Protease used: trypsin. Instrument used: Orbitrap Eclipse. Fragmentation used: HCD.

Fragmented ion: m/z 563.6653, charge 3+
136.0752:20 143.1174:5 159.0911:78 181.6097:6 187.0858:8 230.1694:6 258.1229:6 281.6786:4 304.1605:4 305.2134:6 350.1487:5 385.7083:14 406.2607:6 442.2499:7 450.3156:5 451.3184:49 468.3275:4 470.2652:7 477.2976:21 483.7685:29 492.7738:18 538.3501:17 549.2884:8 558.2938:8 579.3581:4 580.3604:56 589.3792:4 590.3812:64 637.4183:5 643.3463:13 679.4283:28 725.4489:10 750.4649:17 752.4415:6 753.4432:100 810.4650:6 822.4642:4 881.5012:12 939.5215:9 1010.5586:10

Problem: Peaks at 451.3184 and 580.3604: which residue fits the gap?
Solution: Delta = 129.0420; match: glutamate (E) (residue mass 129.0426).

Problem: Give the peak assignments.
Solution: 753.4432 (b4), 159.0911 (W immonium), 590.3812 (b3), 580.3604 (y2), 451.3184 (y1), 679.4283 (y3), 477.2976 (b2), 136.0752 (Y immonium), 750.4649 (y4), 725.4489 (a4), 1010.5586 (b6), 939.5215 (b5), 305.2134 (whole tag), 406.2607 (b1), 258.1229 (int. WA), 350.1487 (int. YW), 281.6786 (y2-H2O++)

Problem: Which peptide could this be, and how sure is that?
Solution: [+304.2071]-TALYWAVEK[+304.2071]
Estimated confidence: near certain, 99%
Other candidates: none close

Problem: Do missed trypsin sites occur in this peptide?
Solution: No site was missed.

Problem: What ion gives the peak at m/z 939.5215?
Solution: m/z 939.5215: b5, the first 5 residues (TALYW), charge 1+.

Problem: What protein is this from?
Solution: Kinase D-interacting substrate of 220 kDa (KIDINS220, Q9ULH0), residues 304 to 312.

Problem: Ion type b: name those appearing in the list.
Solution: b1, b2, b3, b4, b5 and b6.